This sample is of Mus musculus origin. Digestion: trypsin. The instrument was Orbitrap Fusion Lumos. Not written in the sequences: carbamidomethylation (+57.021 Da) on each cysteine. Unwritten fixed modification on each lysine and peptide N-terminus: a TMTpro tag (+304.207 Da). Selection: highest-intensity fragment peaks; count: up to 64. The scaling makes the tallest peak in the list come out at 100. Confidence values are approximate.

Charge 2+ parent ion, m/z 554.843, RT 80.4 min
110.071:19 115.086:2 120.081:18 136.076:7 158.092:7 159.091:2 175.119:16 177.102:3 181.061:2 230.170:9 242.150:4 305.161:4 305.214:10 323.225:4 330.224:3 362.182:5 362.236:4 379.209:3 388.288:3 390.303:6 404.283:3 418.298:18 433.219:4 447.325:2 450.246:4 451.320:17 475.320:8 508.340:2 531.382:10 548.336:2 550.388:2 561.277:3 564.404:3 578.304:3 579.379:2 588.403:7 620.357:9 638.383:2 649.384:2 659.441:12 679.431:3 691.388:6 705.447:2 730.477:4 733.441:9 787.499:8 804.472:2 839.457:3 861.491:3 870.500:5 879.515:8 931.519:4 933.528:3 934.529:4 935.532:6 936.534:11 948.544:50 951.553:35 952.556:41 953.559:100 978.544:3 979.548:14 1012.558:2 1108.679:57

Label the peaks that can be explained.
175.119 -> y1, 379.209 -> y3, 450.246 -> y4, 578.304 -> y5, 691.388 -> y6, 418.298 -> b1, 531.382 -> b2, 659.441 -> b3, 730.477 -> b4, 787.499 -> b5, 158.092 -> y1-NH3, 305.161 -> y2-NH3, 362.182 -> y3-NH3, 433.219 -> y4-NH3, 561.277 -> y5-NH3, 390.303 -> a1, 1108.679 -> prec, 120.081 -> imm. F, 305.214 -> tag ion

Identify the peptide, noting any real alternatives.
1) LLQAGFR (99%)
Likely interfering peptide: VSELHLEVK, 3+, precursor 554.67. Ions: 451.320 -> y1, 550.388 -> y2, 620.357 -> b3, 679.431 -> y3, 733.441 -> b4, 870.500 -> b5